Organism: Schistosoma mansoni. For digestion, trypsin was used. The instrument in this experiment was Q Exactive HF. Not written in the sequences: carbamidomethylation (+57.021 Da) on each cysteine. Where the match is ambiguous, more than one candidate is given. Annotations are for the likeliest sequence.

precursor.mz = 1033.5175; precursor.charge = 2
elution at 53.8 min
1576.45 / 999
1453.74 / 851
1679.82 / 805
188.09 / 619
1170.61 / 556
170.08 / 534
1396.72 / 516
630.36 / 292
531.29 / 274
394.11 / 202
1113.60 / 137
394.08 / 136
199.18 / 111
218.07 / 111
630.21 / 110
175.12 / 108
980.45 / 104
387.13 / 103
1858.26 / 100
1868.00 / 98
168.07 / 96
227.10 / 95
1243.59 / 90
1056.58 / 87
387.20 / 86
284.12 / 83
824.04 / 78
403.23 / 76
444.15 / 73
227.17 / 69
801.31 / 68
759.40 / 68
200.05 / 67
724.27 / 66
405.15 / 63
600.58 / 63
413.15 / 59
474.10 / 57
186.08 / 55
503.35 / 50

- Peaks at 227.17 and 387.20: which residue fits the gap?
  The difference is 160.03, which corresponds to cysteine (C) with carbamidomethylation, residue mass 160.03.

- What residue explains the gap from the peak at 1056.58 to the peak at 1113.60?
  The step is 57.02; glycine (G) has residue mass 57.02 and matches it.

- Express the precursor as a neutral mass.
  2065.020 Da, calculated as (m/z − 1.00728) × 2.

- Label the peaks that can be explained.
  - y1 +R, 175.12
- y3 +ID, 403.23
- y4 +Q, 531.29
- y5 +V, 630.36
- y9, 1056.58
- y10 +G, 1113.60
- y11 +G, 1170.61
- y13 +PE, 1396.72
- y14 +G, 1453.74
- y16 +PE, 1679.82
- b2 +LI, 227.17
- b3 +C, 387.20
- a2, 199.18
- int. PE, 227.10
- int. PEG, 284.12
- int. CPE, 387.13
- int. CPEG, 444.15

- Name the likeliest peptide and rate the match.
  #1 LICPEGPEGGNQALVQIDR | confident, 99%

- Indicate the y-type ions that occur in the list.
  y1, y3, y4, y5, y9, y10, y11, y13, y14 and y16.

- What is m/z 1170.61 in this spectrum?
  The peak at m/z 1170.61 is the ion y11, which here means the last 11 residues (GGNQALVQIDR), charge 1+.

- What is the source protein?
  Protein-L-isoaspartate O-methyltransferase (A0A3Q0KGC9), residues 187 to 205; it is shared, with other genes numbering 2.

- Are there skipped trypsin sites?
  The peptide contains none.